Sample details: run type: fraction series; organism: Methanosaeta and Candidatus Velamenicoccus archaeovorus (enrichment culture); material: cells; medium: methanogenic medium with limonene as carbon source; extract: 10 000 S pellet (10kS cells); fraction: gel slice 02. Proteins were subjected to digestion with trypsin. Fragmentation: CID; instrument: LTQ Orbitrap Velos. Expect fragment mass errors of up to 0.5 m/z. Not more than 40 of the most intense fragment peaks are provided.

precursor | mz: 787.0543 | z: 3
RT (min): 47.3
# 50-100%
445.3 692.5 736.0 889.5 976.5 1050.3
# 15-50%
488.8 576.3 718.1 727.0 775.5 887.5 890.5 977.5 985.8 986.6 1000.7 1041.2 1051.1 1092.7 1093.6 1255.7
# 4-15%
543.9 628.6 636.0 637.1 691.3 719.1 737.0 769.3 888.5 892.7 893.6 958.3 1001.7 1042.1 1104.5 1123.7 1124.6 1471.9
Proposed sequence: IFEGQAHPVLYQSPTDMGVNR (99%)
Chemical formula: C104H159N29O32S
Intensity explained: 78%
Bonds covered: 10 of 20
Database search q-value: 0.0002
Stretches of unproven order: G4-L10, P14-T15, G18-R21
Explained peaks: 445.3 y4 | 488.8 y9++ | 543.9 y10-H2O++ | 576.3 y5 | 628.6 b11++ | 691.3 y6 | 692.5 b12++ | 727.0 b13-H2O++ | 736.0 b13++ | 775.5 b14-H2O++ or y7-NH3 | 889.5 y8 | 890.5 y8 iso1 | 892.7 b16++ or y16++ | 958.3 b17++ | 976.5 y9 | 977.5 y9 iso1 | 985.8 y18++ | 1041.2 y19-H2O++ | 1050.3 y19++ | 1092.7 b10 | 1093.6 b10 iso1 | 1104.5 y10 | 1123.7 y20++ | 1255.7 b11